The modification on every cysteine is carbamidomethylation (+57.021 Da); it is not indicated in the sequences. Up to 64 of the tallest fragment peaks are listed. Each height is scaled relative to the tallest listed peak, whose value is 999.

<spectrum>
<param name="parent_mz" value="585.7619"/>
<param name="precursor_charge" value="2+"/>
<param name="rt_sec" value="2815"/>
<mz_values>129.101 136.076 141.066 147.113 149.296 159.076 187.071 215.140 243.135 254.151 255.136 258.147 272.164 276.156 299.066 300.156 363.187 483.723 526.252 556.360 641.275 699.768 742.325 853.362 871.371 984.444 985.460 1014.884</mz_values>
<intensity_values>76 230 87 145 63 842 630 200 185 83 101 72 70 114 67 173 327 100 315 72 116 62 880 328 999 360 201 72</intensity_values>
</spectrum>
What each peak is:
- y_1, 147.113
- y_2, 276.156
- y_3, 363.187
- y_4, 526.252
- y_5, 641.275
- y_6, 742.325
- y_7, 871.371
- y_8, 984.444
- b_2, 187.071
- b_3, 300.156
- y_1-H2O, 129.101
- y_2-H2O, 258.147
- y_7-H2O, 853.362
- y_8-H2O++, 483.723
- a_2, 159.076
- a_3, 272.164
- int LE-CO, 215.140
- int LE, 243.135
- Imm-Y, 136.076
Ranking:
1) DALETDYSEK	firm
Modifications: none
Theoretical neutral mass: 1169.5088 Da
Error: +0.4 ppm
Intensity explained: 88%
Bonds covered: 8 of 9
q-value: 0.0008
Species: Ramazzottius varieornatus
Neutral mass: 1169.509 Da
Peptide ends: one end was not made by the enzyme
Stretches of unproven order: D1-A2

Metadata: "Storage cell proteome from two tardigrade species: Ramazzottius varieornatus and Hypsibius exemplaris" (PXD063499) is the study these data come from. Organisms in this study: Ramazzottius varieornatus and Hypsibius exemplaris. Two tardigrade species with different desiccation tolerance were compared by proteomics of their isolated storage cells, aiming to identify protein differences that could explain the tolerance disparity. Storage cells were isolated from starved adult animals of each species. Sample details: material: storage cells; treatment: starved 48 h. The protein sample was treated with trypsin for digestion. Spectra from Orbitrap Exploris 480, fragmentation method HCD.